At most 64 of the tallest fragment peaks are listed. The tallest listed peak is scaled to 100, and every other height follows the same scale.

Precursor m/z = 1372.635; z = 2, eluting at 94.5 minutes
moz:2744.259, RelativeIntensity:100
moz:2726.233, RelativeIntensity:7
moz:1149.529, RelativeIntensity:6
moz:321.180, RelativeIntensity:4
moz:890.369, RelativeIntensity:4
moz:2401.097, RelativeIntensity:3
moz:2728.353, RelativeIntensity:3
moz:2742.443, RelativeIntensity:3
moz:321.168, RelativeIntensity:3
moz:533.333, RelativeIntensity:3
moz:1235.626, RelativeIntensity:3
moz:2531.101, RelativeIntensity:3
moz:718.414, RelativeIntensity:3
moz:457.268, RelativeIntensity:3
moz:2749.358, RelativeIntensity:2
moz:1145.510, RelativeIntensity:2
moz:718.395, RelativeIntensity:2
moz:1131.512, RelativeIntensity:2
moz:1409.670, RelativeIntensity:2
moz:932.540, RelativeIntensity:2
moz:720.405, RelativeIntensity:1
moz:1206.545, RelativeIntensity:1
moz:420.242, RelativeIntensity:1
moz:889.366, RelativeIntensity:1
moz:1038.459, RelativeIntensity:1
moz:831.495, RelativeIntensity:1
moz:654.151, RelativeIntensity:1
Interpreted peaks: y3 (321.180); y4 (420.242); y5 (533.333); y7 (718.414); y8 (831.495); y9 (932.540); y11 (1235.626); y12 (1409.670); y21 (2401.097); b4 (457.268); b8 (889.366); b10 (1149.529); b11 (1206.545); b10-H2O (1131.512); precursor (2744.259)
Top candidate: TIELSDDDFLGEC[Propionamide]EC[Propionamide]TLGQIVSSK
Conf.: confident
Not ruled out: none close
Mods: propionamide on C13 and propionamide on C15 | Calculated monoisotopic mass: 2743.2568 Da | Bonds covered: 13 of 23 | Protein's organism: Homo sapiens | Precursor neutral mass: 2743.255 Da | Order taken from the database: T1-E3, S5-D8, F9-L10, E14-C15, G18-Q19, S22-K24

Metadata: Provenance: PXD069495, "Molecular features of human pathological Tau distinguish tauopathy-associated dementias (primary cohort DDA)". This sample is of Homo sapiens origin. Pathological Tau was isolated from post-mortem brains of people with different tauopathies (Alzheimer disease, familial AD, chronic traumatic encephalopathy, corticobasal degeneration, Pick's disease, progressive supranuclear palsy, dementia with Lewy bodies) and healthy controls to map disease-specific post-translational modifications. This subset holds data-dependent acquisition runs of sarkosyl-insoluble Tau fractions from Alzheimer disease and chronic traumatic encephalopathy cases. Experimental condition: material: cerebral cortex; clinical group: chronic traumatic encephalopathy; extract: sarkosyl-insoluble fraction. The sample was digested using trypsin. Instrument = timsTOF Pro.